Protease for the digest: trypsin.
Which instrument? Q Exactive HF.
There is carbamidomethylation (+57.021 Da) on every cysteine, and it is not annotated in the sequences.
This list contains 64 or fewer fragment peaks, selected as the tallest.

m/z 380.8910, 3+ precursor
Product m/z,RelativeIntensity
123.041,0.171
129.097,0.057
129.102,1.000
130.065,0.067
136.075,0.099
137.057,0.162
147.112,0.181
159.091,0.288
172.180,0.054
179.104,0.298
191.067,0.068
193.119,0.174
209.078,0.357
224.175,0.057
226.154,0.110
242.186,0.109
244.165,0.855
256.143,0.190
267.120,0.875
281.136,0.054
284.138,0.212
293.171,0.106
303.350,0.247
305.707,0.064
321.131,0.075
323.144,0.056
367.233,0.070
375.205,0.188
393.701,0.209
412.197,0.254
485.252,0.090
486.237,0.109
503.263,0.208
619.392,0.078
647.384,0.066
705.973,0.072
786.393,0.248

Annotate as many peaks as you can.
129.102: y1-H2O
244.165: y2
159.091: imm W
412.197: int. PWQ
786.393: y6
393.701: y6²⁺
503.263: y4
375.205: y3
147.112: y1
226.154: y2-H2O
242.186: b2
486.237: y4-NH3
485.252: y4-H2O
224.175: b2-H2O

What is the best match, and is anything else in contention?
1. IKLPWQMPK (confidence 99%)

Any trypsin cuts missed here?
Cleavage did not occur after K2; the total is 1.

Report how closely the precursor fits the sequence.
m/z calculated: 380.8915. Resulting error: -1.2 ppm.

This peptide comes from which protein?
Fumarate reductase iron-sulfur subunit (NAMH_1052, B9L9Z3, Nautilia profundicola), residues 293 to 301.

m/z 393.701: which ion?
Peak m/z 393.701 -> y6²⁺: the last 6 residues (PWQMPK), charge 2+.